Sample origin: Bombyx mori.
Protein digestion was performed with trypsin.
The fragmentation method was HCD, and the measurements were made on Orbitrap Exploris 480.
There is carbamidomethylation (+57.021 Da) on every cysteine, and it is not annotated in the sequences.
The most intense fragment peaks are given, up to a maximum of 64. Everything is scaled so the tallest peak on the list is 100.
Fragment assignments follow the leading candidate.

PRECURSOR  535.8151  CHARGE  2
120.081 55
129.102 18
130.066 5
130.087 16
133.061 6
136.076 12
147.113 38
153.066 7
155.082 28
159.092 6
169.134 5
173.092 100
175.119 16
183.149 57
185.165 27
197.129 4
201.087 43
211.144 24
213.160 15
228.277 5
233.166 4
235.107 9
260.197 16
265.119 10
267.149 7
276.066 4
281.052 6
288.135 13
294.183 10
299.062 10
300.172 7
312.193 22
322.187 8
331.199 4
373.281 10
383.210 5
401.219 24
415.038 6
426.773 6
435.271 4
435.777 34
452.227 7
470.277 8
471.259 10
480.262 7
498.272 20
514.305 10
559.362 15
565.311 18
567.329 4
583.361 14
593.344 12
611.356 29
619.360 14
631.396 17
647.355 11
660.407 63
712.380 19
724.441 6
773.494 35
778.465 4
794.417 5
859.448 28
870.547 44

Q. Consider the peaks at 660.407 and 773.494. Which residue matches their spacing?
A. The gap comes to 113.087. The residue that fits is leucine or isoleucine (L/I), residue mass 113.084.

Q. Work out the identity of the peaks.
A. y(1) (147.113); y(2) (260.197); y(3) (373.281); y(4) (559.362); y(5) (660.407); y(6) (773.494); y(7) (870.547); y(7)++ (435.777); b(2) (201.087); y(1)-H2O (129.102); y(1)-NH3 (130.087); y(7)-H2O++ (426.773); a(2) (173.092); internal PLT-H2O (294.183); internal PLT (312.193); internal LTW-H2O (383.210); internal LTW (401.219); internal PLTW (498.272); internal LTWL (514.305); internal PLTWL (611.356); internal PLTWLI (724.441); Imm-W (159.092)

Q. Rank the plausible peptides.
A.
  AEPLTWLIK	99%

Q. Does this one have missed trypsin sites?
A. No missed cleavages.

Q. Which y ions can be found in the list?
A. y1, y2, y3, y4, y5, y6 and y7.

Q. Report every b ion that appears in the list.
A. b2.